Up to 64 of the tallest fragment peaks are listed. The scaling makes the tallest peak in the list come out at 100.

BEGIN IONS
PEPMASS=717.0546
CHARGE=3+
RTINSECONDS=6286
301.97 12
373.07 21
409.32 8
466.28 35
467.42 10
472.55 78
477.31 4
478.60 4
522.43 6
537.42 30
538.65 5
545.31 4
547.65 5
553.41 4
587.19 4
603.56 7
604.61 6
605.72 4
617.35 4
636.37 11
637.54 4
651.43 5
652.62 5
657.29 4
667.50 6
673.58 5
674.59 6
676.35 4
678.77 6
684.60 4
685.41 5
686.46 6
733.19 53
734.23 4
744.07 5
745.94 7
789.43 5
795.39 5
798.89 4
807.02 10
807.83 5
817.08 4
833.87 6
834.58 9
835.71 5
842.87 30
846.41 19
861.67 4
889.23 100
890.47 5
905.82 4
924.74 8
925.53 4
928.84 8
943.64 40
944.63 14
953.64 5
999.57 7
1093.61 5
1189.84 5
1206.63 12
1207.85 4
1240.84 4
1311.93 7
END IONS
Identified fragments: y4 466.28, y5 +A 537.42, y6 +V 636.37, y8 +PL 846.41, y9 +P 943.64, y9^2 472.55, y13^2 684.60, y14^2 +P 733.19, y17^2 +PTN 889.23, y18^2 +A 924.74, b2 +[Acetyl]-MQ 301.97, b3 +A 373.07, b6 +PTN 685.41, b10 1093.61, b11 +L 1206.63, b15^2 807.02, b16^2 +A 842.87, y4+i 467.42, y6+i 637.54, y9+i 944.63
Proposed peptide: [Acetyl]-MQAPTNPPVDLPPLVAPPPR
Match confidence: confident
Intensity explained: 68% | Measured neutral mass: 2148.142 Da

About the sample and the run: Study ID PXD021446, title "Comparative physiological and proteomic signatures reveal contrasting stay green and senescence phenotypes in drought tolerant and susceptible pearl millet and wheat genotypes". Organisms in this study: Triticum aestivum and [Pennisetum] glaucum subsp. monodii. Experimental condition: extract: total protein, SDS-PAGE pre-fractionated, in-gel tryptic digest. Proteolysis was carried out with trypsin. Run on LTQ Orbitrap Elite, fragmented with CID. Fragment tolerance: 0.5 m/z.